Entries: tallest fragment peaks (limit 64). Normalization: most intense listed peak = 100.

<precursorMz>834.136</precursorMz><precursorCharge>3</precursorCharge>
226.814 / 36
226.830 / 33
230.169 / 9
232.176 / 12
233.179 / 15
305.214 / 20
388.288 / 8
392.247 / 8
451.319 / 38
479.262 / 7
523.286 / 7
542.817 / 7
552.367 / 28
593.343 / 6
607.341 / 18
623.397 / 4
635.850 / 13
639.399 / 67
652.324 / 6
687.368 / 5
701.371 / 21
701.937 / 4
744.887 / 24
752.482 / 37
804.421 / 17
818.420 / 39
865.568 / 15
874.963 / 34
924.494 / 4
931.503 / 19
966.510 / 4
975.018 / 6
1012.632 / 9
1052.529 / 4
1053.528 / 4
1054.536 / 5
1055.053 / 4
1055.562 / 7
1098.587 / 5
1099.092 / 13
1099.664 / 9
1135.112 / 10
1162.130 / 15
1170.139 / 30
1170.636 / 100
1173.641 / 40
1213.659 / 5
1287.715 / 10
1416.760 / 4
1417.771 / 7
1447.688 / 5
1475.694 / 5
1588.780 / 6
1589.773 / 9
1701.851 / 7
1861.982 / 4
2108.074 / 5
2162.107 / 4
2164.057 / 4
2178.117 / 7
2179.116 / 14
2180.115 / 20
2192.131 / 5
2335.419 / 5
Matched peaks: 451.32 is y1 +K[TMTpro]; 552.37 is y2 +T; 639.40 is y3 +S; 752.48 is y4 +L; 865.57 is y5 +L; 1012.63 is y6 +F; 1099.66 is y7 +S; 1287.72 is y9 +GM; 1416.76 is y10 +E; 392.25 is b1 +[TMTpro]-S; 523.29 is b2 +M; 652.32 is b3 +E; 542.82 is b4(2+) +K[TMTpro]; 1213.66 is b5 +E; 607.34 is b5(2+); 635.85 is b6(2+) +G; 701.37 is b7(2+) +M; 744.89 is b8(2+) +S; 818.42 is b9(2+) +F; 874.96 is b10(2+) +L; 1861.98 is b11 +L; 931.50 is b11(2+); 975.02 is b12(2+) +S; 966.51 is b12-NH3(2+); 305.21 is cleaved tag; 1417.77 is y10+i
Candidates:
1. [TMTpro]-SMEK[TMTpro]EGMSFLLSTK[TMTpro] (0.99)
Modifications: a TMTpro tag on the N-terminus, a TMTpro tag on K4 and a TMTpro tag on K14
Formula: C92[13C]21H189N19[15N]6O32S2
Backbone bonds with an ion: 13 of 13
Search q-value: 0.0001

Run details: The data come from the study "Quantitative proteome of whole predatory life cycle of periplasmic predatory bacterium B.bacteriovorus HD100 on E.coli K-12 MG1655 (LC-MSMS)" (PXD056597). The sample was prepared from Bdellovibrio bacteriovorus HD100. Experimental condition: strain: HD100 and K-12 MG1655; material: cell pellet; genotype: wild type; medium: Ca/HEPES buffer. Proteins were cut into peptides with trypsin. For these measurements the instrument was Orbitrap Fusion Lumos.